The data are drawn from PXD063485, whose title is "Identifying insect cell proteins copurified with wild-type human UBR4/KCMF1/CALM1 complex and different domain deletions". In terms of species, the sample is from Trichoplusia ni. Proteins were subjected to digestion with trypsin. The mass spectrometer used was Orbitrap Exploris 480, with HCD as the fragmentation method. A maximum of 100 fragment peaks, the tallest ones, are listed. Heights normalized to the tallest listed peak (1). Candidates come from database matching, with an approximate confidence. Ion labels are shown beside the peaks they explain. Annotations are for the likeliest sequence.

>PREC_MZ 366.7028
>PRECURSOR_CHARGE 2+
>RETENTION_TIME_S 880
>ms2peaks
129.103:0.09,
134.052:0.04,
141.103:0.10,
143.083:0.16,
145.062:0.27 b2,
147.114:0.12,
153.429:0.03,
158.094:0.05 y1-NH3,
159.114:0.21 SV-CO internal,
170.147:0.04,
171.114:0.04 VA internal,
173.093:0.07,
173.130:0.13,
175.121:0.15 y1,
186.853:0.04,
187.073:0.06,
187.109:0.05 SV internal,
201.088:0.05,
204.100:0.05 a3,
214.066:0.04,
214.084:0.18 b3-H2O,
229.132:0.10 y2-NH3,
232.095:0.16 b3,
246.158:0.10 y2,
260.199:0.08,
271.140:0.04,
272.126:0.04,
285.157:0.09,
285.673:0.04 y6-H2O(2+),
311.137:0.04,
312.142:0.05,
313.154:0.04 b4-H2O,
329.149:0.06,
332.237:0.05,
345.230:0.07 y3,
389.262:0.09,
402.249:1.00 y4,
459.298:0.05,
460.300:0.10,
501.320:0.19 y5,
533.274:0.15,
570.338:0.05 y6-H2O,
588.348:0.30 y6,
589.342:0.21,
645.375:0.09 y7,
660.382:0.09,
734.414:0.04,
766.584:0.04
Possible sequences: {"SGSVGVAR": 0.99}
Molecular formula: C29H53N11O11; Precursor mass error: -2.1 ppm; Cleavages seen: 7 of 7; Protein match: Eukaryotic translation initiation factor 4 gamma 3 isoform X1 (LOC113495640, A0A7E5VPR5); Species: Trichoplusia ni; Measured neutral mass: 731.391 Da; Order not shown by the fragments: none